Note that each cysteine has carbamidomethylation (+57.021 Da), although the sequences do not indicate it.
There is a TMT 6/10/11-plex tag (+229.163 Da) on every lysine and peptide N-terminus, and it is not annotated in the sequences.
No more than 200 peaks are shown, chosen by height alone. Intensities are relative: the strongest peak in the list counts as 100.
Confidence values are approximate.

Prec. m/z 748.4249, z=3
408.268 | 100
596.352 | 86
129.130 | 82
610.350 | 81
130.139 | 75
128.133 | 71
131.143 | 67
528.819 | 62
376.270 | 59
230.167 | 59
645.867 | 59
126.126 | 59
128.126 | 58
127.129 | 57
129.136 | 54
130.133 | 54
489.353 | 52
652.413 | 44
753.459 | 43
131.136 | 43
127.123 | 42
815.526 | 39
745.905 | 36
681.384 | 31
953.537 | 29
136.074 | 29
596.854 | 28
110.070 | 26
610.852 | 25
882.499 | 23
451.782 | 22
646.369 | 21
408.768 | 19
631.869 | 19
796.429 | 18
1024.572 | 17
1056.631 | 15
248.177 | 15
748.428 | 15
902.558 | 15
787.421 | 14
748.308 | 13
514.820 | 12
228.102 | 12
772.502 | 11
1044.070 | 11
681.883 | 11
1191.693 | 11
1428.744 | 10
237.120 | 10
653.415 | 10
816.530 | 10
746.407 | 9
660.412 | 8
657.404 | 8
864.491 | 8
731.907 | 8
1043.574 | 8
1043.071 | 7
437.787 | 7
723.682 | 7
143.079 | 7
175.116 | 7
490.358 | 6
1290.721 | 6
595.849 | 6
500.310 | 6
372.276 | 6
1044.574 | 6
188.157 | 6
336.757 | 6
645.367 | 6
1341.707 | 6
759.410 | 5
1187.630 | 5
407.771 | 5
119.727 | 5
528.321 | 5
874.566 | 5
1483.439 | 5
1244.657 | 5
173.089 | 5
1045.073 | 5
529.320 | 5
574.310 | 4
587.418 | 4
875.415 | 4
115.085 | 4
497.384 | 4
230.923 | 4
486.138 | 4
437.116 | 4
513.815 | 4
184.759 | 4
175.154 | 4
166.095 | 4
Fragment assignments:
m/z 376.270: y1
m/z 489.353: y2
m/z 652.413: y3
m/z 753.459: y4
m/z 882.499: y5
m/z 953.537: y6
m/z 1024.572: y7
m/z 1187.630: y8
m/z 1244.657: y9
m/z 1341.707: y10
m/z 1428.744: y11
m/z 587.418: b1
m/z 815.526: b3
m/z 408.268: b3++
m/z 902.558: b4
m/z 451.782: b4++
m/z 500.310: b5++
m/z 1056.631: b6
m/z 528.819: b6++
m/z 610.350: b7++
m/z 1290.721: b8
m/z 645.867: b8++
m/z 681.384: b9++
m/z 745.905: b10++
m/z 796.429: b11++
m/z 864.491: y5-H2O
m/z 787.421: b11-H2O++
m/z 874.566: a4
m/z 748.428: prec+++
m/z 115.085: int. AA-CO
m/z 143.079: int. AA
m/z 136.074: imm(Y)
m/z 230.167: whole tag
m/z 126.126: reporter ion
m/z 127.123: reporter ion
m/z 127.129: reporter ion
m/z 128.126: reporter ion
m/z 128.133: reporter ion
m/z 129.130: reporter ion
m/z 129.136: reporter ion
m/z 130.133: reporter ion
m/z 130.139: reporter ion
m/z 131.136: reporter ion
m/z 131.143: reporter ion
m/z 408.768: b3++ isotope
m/z 490.358: y2 isotope
m/z 529.320: b6++ isotope
m/z 610.852: b7++ isotope
m/z 646.369: b8++ isotope
m/z 653.415: y3 isotope
m/z 681.883: b9++ isotope
m/z 746.407: b10++ isotope
m/z 816.530: b3 isotope
First choice: KLDSPGYAAETYLK (confidence 0.99)
PTMs: only the fixed ones; Calculated monoisotopic mass: 2242.2818 Da; Mass error: -12.9 ppm; Explained intensity: 80%; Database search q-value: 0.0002; Protein's organism: Mus musculus; Neutral mass: 2242.253 Da; Order not shown by the fragments: L2-D3

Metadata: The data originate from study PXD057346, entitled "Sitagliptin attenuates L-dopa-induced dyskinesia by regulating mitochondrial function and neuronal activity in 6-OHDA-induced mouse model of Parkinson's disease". Taxonomy: Mus musculus. The sample: run type: fraction series; material: striatum; mixed conditions: vehicle + L-dopa and sitagliptin + L-dopa; fraction: fraction 09. Digestion was done with trypsin. Instrument = Orbitrap Exploris 240; fragmentation = HCD.